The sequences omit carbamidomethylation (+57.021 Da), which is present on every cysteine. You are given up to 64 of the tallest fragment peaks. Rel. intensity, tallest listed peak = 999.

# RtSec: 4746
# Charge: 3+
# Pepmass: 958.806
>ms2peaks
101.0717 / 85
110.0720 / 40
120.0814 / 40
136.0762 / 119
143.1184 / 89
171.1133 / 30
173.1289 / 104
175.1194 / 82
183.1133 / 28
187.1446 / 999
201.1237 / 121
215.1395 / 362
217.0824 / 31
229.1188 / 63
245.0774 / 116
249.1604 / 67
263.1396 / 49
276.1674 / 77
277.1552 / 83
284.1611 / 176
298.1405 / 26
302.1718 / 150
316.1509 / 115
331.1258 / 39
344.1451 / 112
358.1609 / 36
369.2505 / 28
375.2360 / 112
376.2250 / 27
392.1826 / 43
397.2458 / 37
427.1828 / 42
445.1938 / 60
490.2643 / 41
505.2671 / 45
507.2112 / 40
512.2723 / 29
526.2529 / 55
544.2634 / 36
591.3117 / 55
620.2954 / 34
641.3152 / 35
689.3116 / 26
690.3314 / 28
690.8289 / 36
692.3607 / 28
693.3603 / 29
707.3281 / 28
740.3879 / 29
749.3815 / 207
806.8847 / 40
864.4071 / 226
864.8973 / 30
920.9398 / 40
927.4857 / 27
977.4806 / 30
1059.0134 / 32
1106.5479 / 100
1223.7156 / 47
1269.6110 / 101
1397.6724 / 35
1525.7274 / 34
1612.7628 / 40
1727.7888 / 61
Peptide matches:
#1 TLSLDEVYLIDSGAQYK(gg)DGTTDVTR (secure)
PTMs: a diglycine remnant of ubiquitin on K17
Matched intensity: 89%
Bonds covered: 19 of 24
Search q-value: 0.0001
Protein match: Xaa-Pro aminopeptidase 1 (XPNPEP1, Q9NQW7)
Protein positions: 405-429
Measured neutral mass: 2873.396 Da
Residues the ladder does not order: T1-L2, L4-V7, G13-A14
Ions assigned: 101.0717 -> imm Q; 136.0762 -> imm Y; 173.1289 -> internal LS-CO; 175.1194 -> y_1; 183.1133 -> internal LS-H2O; 187.1446 -> a_2; 201.1237 -> internal LS; 215.1395 -> b_2; 217.0824 -> internal TD; 229.1188 -> internal LD; 245.0774 -> internal DE; 249.1604 -> internal YL-CO; 263.1396 -> internal VY; 276.1674 -> y_2; 277.1552 -> internal YL; 284.1611 -> b_3-H2O; 298.1405 -> internal SLD-H2O; 302.1718 -> b_3; 316.1509 -> internal SLD; 331.1258 -> internal DSGA; 344.1451 -> internal DEV; 358.1609 -> internal LDE; 375.2360 -> y_3; 376.2250 -> internal VYL; 392.1826 -> internal EVY; 397.2458 -> b_4-H2O; 445.1938 -> internal SLDE; 490.2643 -> y_4; 505.2671 -> internal EVYL; 507.2112 -> internal DEVY; 512.2723 -> b_5-H2O; 591.3117 -> y_5; 641.3152 -> b_6-H2O; 690.3314 -> y_11-H2O++; 690.8289 -> y_11-NH3++; 692.3607 -> y_6; 740.3879 -> b_7-H2O; 749.3815 -> y_7; 806.8847 -> y_14++; 864.4071 -> y_8; 920.9398 -> y_16++; 977.4806 -> y_17++; 1059.0134 -> y_18++; 1106.5479 -> y_9; 1269.6110 -> y_10; 1397.6724 -> y_11; 1525.7274 -> y_13; 1612.7628 -> y_14; 1727.7888 -> y_15

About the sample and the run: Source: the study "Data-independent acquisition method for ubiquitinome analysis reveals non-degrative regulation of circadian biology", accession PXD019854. Sampled organism(s): Homo sapiens. Conditions of this sample: strain: U2OS; material: cells; treatment: MG132 (proteasome inhibitor); dose: 10 µM; time: 4 h; medium: DMEM with 10% fetal bovine serum; extract: diGly (K-ε-GG) antibody enrichment; fraction: pool P1. Digestion enzyme: trypsin. Fragment spectra were generated by HCD and measured on Q Exactive.